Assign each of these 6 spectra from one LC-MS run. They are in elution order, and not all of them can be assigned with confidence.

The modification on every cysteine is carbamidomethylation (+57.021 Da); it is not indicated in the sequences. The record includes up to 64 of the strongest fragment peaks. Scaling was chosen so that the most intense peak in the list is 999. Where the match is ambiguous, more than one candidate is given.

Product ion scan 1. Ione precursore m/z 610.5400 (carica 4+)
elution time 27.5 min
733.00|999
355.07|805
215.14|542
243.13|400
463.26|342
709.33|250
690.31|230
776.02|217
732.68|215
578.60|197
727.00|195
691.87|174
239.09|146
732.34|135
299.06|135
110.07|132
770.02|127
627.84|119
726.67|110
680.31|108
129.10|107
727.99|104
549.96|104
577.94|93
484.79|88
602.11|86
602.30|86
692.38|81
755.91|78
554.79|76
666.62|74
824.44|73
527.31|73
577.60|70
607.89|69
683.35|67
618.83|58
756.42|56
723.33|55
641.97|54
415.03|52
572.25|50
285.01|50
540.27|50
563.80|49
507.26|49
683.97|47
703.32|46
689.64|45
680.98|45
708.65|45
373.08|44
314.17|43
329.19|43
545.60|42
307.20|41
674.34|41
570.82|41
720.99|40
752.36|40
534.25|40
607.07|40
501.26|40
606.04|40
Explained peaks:
  110.07 imm(H)
  129.10 y1-H2O+
  215.14 a2+
  243.13 b2+
  307.20 y5++
  314.17 b3+
  527.31 y9++
  549.96 y14+++
  570.82 y10++
  606.04 precursor-NH3++++
  627.84 y11++
  683.35 y12-NH3++
  691.87 y12++
  732.68 y19+++
  755.91 y13++
  824.44 y14++
Peptide call: LEASDCDHQQNSPTLERPGRK isolated at M+1 (90%)
Matched intensity: 27%
Residues whose order the peaks leave open: L1-E2, S4-D7, P13-E16, R17-K21

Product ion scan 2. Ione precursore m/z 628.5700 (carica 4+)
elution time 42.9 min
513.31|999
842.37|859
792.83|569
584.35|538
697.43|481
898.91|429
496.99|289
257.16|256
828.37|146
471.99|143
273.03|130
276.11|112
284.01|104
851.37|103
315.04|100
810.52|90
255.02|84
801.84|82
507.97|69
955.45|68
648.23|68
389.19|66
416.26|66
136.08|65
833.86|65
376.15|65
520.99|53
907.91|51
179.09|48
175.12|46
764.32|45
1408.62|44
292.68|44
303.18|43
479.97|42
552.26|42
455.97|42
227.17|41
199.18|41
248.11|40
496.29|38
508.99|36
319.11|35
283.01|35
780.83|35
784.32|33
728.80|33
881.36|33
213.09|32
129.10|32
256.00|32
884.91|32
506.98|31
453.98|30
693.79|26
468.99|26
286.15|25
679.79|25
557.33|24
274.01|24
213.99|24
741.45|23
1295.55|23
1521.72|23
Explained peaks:
  136.08 imm(Y)
  175.12 y1+
  199.18 int. IL-CO
  227.17 int. IL
  257.16 y4++
  276.11 b2-H2O+
  286.15 y2-NH3+
  292.68 y5++
  303.18 y2+
  389.19 b3-H2O+
  416.26 y3+
  496.29 y4-NH3+
  513.31 y4+
  552.26 b4-H2O+
  584.35 y5+
  697.43 y6+
  728.80 b12-H2O++
  764.32 b13-H2O++
  792.83 b14-H2O++
  801.84 b14++
  810.52 y7+
  842.37 b15-H2O++
  851.37 b15++
  898.91 b16-H2O++
  907.91 b16++
  955.45 b17-H2O++
Peptide call: [Acetyl]-HNLYSSESEDRNAGVILAPLQR (90%)
Matched intensity: 71%
Residues whose order the peaks leave open: H1-G14

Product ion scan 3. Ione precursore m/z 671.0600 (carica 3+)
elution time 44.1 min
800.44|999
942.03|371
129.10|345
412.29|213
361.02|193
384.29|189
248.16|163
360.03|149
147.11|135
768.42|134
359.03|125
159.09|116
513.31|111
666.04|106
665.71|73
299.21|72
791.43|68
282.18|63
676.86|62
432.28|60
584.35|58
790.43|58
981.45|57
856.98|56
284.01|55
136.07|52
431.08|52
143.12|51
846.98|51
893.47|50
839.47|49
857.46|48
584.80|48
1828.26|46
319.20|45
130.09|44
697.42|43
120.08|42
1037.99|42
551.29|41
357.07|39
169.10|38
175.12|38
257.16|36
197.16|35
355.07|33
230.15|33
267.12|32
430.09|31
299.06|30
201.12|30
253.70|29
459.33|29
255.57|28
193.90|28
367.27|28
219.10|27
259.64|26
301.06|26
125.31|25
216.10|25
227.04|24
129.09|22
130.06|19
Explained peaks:
  129.10 y1-H2O+
  130.09 y1-NH3+
  136.07 imm(Y)
  147.11 y1+
  169.10 b2-NH3+
  230.15 y2-H2O+
  248.16 y2+
  282.18 b3-NH3+
  299.21 b3+
  319.20 y3+
  384.29 a4+
  412.29 b4+
  432.28 y4+
  790.43 b14++
  791.43 y14-H2O++
  800.44 y14++
  846.98 b15++
  856.98 y15++
  942.03 y17++
Peptide call: KGLIPAYHRVIMAELATK (90%)
Matched intensity: 56%
Residues whose order the peaks leave open: G2-L3, P5-E14

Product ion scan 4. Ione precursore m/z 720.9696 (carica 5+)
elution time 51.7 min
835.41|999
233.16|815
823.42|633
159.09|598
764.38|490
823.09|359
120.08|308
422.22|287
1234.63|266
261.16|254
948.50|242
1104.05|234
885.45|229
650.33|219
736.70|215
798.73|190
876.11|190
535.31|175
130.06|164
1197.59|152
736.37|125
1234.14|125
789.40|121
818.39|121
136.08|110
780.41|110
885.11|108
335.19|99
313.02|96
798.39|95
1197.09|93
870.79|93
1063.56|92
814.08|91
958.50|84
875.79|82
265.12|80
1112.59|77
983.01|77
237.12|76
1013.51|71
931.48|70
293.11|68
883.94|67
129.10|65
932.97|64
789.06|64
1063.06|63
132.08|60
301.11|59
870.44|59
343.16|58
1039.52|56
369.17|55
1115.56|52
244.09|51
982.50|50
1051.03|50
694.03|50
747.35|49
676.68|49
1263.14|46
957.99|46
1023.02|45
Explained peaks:
  120.08 imm(F)
  129.10 y1-H2O+
  136.08 imm(Y)
  159.09 imm(W)
  233.16 a2+
  244.09 int. NE
  261.16 b2+
  265.12 int. YE-CO
  293.11 int. YE
  301.11 int. AND
  335.19 y3+
  343.16 int. VNE
  422.22 y4+
  535.31 y5+
  650.33 y6+
  747.35 y7-NH3+
  764.38 y7+
  818.39 y8-NH3+
  823.09 b20+++
  823.42 b20+++ isotope
  835.41 y8+
  885.11 b21+++
  885.45 b21+++ isotope
  931.48 y9-NH3+
  948.50 y9+
  1013.51 b16++
  1112.59 b18++
Peptide call: FIYESDVLWKHRSNIHVVNEWIANDISSTK (90%)
Matched intensity: 65%
Residues whose order the peaks leave open: F1-I2, Y3-H16, N19-E20, S28-K30

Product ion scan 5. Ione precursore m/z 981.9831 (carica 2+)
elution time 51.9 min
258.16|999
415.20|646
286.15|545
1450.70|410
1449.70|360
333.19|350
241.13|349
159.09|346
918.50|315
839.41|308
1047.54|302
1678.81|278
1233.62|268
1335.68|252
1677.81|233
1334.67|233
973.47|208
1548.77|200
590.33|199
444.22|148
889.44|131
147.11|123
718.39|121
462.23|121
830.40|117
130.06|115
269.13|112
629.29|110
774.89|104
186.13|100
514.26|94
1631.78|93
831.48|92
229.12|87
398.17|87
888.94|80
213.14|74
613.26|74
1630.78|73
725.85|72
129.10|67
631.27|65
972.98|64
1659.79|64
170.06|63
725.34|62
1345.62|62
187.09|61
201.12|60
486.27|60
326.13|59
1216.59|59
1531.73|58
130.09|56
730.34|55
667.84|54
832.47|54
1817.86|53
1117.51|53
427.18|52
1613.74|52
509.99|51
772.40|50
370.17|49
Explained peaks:
  129.10 y1-H2O+
  130.09 y1-NH3+
  147.11 y1+
  159.09 imm(W)
  201.12 int. SL
  229.12 int. VE
  258.16 a2+
  286.15 b2+
  333.19 y2+
  415.20 b3+
  444.22 y3-H2O+
  462.23 y3+
  486.27 a4+
  514.26 b4+
  590.33 y4+
  629.29 b5+
  667.84 y10++
  718.39 y5+
  725.34 y11++
  725.85 y11++ isotope
  730.34 b6+
  774.89 y12++
  830.40 y13-H2O++
  831.48 y6+
  839.41 y13++
  888.94 y14++
  889.44 y14++ isotope
  918.50 y7+
  972.98 precursor-H2O++
  973.47 precursor-NH3++
  1047.54 y8+
  1216.59 y9-NH3+
  1233.62 y9+
  1334.67 y10+
  1335.68 y10+ isotope
  1449.70 y11+
  1450.70 y11+ isotope
  1531.73 y12-NH3+
  1548.77 y12+
  1613.74 b13-NH3+
  1630.78 b13+
  1631.78 b13+ isotope
  1659.79 y13-H2O+
  1677.81 y13+
  1678.81 y13+ isotope
Peptide call: WVEVDTWESLQKEWK (99%)
Matched intensity: 85%
Residues whose order the peaks leave open: none

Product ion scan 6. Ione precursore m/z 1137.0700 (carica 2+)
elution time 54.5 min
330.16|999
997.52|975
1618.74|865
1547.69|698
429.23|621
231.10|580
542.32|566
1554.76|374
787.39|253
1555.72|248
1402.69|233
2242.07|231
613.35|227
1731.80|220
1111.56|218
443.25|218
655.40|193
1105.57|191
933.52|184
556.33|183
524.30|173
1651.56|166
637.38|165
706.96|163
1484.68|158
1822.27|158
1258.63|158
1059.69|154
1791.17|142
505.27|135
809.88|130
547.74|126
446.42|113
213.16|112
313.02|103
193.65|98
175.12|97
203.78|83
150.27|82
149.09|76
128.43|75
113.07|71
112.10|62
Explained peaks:
  175.12 y1+
  213.16 int. VL
  231.10 b2+
  330.16 b3+
  429.23 b4+
  524.30 b5-H2O+
  542.32 b5+
  637.38 b6-H2O+
  655.40 b6+
  1547.69 y13+
  1618.74 y14+
Peptide call: TEVVLLACGSFN[Deamidated]PITNMHLR (45%); TEVVLLACGSFNPITN[Deamidated]MHLR (45%)

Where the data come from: Material from Homo sapiens was analysed. The digest was prepared with trypsin. The experiment used HCD for fragmentation.